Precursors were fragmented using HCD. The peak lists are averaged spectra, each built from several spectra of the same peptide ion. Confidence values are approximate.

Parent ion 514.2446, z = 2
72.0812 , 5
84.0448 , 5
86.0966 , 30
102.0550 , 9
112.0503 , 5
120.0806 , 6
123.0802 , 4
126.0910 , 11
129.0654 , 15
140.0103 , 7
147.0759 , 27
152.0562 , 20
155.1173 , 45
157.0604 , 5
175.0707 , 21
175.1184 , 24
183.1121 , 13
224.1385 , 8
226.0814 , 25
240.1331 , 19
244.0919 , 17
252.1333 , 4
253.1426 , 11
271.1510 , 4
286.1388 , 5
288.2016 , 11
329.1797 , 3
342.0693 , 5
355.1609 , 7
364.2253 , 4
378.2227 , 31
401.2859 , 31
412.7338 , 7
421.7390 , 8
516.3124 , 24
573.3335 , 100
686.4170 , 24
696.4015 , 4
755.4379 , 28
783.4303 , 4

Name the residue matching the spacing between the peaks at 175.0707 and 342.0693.
The match is serine (S) with phosphorylation: gap 166.9986, residue mass 166.9984.

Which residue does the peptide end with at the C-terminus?
Residue: arginine (R).

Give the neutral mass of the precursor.
1026.475 Da, obtained as 2 × (m/z − 1.00728).

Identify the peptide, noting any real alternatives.
- SSS(ph)LGDLLR: good, 95%

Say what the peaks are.
y5: 573.3335
y3: 401.2859
y7-H3PO4(2+): 378.2227
imm L/I: 86.0966
y7-H3PO4: 755.4379
a2: 147.0759
y1: 175.1184
y4: 516.3124
y6: 686.4170
b2: 175.0707
b3-H3PO4: 244.0919
y2: 288.2016
y8-H3PO4(2+): 421.7390
b2-H2O: 157.0604
b3: 342.0693
int LGD: 286.1388

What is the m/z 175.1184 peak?
The identity of the m/z 175.1184 peak is y1: the last residue (R), charge 1+.